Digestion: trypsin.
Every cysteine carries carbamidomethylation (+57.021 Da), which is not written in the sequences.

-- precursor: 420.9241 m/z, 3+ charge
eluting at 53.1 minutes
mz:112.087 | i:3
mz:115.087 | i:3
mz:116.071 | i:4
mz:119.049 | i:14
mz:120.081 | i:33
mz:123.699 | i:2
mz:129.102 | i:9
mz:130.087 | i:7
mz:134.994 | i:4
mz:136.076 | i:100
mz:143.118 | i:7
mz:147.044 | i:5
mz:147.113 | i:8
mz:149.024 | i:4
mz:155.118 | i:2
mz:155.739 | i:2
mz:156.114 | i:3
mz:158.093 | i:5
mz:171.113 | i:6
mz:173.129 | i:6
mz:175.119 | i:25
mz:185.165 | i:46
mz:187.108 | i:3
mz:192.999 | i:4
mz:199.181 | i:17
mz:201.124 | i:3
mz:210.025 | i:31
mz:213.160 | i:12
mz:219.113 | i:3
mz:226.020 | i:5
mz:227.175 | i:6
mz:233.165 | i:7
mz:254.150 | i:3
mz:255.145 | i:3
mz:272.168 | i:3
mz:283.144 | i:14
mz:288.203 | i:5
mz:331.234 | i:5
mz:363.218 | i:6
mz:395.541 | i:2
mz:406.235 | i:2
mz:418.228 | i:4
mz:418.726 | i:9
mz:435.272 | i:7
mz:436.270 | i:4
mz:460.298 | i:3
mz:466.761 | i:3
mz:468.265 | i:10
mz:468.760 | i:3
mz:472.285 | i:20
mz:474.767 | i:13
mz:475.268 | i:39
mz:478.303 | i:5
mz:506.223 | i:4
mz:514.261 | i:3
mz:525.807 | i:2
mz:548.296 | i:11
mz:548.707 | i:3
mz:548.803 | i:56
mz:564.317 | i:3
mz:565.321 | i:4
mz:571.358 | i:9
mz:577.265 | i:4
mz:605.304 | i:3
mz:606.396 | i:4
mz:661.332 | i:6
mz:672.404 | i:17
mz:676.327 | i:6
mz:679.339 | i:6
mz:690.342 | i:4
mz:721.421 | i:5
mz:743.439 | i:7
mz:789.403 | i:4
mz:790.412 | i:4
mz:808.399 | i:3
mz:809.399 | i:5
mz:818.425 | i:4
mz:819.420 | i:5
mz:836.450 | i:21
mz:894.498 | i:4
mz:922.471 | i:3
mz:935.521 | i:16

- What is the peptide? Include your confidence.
  VLIVDDKFALK (confident)

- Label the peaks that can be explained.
  120.081	immonium F
129.102	y1-H2O
130.087	y1-NH3
147.113	y1
185.165	a2
213.160	b2
331.234	y3
418.726	y7 2+
468.265	y8 2+
478.303	y4
506.223	int. DDKF
606.396	y5
721.421	y6
819.420	y7-NH3
836.450	y7
935.521	y8

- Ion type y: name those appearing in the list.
  y1, y3, y4, y5, y6, y7 and y8.

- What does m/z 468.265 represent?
  The peak at m/z 468.265 is the ion y8 2+, which here means the last 8 residues (VDDKFALK), charge 2+.

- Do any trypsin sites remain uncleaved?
  The number of missed sites is 1: after K7.

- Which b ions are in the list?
  b2.